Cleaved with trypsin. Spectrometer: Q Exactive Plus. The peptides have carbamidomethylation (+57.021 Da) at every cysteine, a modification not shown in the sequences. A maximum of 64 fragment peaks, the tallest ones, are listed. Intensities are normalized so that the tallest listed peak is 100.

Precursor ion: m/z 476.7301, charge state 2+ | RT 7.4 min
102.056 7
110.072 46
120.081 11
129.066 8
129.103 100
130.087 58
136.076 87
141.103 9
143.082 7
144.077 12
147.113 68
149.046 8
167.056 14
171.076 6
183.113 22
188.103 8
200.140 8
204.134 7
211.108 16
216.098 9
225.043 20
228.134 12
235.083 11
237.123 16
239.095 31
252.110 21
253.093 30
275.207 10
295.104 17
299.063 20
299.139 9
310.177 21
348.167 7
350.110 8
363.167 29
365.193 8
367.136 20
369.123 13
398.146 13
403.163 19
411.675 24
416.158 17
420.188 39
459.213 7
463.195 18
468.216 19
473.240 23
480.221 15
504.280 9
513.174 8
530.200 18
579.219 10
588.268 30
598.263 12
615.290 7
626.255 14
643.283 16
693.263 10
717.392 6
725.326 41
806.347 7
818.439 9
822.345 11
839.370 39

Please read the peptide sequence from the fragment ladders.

Precursor m/z = 476.7301, charge = 2+, neutral mass = 951.446 Da.

y ions read from the C-terminal end; the starting point is water plus a proton (19.018):
y1 147.113: +128.095 = K
y2 310.177: +163.064 = Y
y3 473.240: +163.063 = Y
y4 588.268: +115.028 = D
y5 725.326: +137.058 = H
y6 839.370: +114.044 = N
Whole peptide (MH+) minus the last y ion: 113.08 = L/I

b series, N-terminal end first, starting from the mass of a proton (1.007):
b2 228.134: +227.127 = a gap that fits A + R, or L/I + N, or Q + V (order open)
b3 365.193: +137.059 = H
b4 480.221: +115.028 = D
b5 643.283: +163.062 = Y
b6 806.347: +163.064 = Y
From the end of the b ladder to the whole peptide (MH+, less water): 128.10 = K

The assignment is INHDYYK, and calculation gives its mass as 951.445 Da. Note that the steps do not separate L from I.

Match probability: 99%
Fragment annotation:
y1-H2O	129.10
Y immonium	136.08
y1	147.11
y1-NH3	130.09
H immonium	110.07
y5	725.33
y6	839.37
y6++	420.19
y4	588.27
int. HD	253.09
y5++	363.17
y6-NH3++	411.68
y3	473.24
int. NH	252.11
y2	310.18
int. NHD	367.14
parent-NH3++	468.22
int. NHDY	530.20
b4-NH3	463.20
int. HDY	416.16
b5	643.28
b2-NH3	211.11
b4	480.22
b5-NH3	626.26
b2	228.13
y6-NH3	822.35
int. HDYY	579.22
a2	200.14
b3	365.19
b6	806.35
b3-NH3	348.17
a5	615.29